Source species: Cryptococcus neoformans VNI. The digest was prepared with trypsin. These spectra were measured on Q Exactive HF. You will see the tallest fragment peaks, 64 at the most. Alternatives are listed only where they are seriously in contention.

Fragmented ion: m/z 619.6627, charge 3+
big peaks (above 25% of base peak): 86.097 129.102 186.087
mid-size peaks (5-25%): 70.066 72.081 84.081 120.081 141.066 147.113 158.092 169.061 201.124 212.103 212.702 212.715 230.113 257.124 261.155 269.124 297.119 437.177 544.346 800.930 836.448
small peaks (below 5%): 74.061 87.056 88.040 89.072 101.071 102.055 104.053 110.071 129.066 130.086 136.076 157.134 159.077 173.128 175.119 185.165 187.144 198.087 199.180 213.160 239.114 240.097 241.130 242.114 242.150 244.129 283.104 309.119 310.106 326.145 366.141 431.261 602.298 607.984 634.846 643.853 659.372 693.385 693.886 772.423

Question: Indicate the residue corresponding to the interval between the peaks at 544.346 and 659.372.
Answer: Gap: 115.026 | Match: aspartate (D) | Residue mass: 115.027

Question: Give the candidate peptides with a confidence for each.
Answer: ANAGGTVEQEKLDLGLNK, near certain, 99%

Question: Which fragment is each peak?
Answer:
| m/z | ion |
|---|---|
| 72.081 | immonium V |
| 74.061 | y_1++ |
| 84.081 | immonium K-NH3 |
| 86.097 | immonium L/I |
| 87.056 | immonium N |
| 88.040 | immonium D |
| 101.071 | immonium Q |
| 102.055 | immonium E |
| 129.066 | int(AG) |
| 129.102 | y_1-H2O |
| 130.086 | y_1-NH3 |
| 141.066 | int(GT-H2O) |
| 147.113 | y_1 |
| 158.092 | a_2 |
| 159.077 | int(GT) |
| 169.061 | b_2-NH3 |
| 173.128 | int(TV-CO) |
| 186.087 | b_2 |
| 201.124 | int(TV) |
| 239.114 | b_3-H2O |
| 240.097 | b_3-NH3 |
| 244.129 | y_2-NH3 |
| 257.124 | b_3 |
| 261.155 | y_2 |
| 297.119 | b_4-NH3 |
| 431.261 | y_4 |
| 544.346 | y_5 |
| 634.846 | y_11-H2O++ |
| 643.853 | y_11++ |
| 659.372 | y_6 |
| 693.385 | y_12++ |
| 693.886 | y_12++ 13C |
| 772.423 | y_14++ |
| 800.930 | y_15++ |
| 836.448 | y_16++ |

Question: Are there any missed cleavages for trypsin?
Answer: 1 left uncut: after K11.

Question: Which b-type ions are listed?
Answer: b2 and b3.

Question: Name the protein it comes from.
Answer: Endoplasmic reticulum protein (CNAG_02473, J9VLK3), residues 88 to 105.

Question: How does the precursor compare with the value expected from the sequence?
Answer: Since the calculated m/z is 619.6619, the error works out to +1.2 ppm.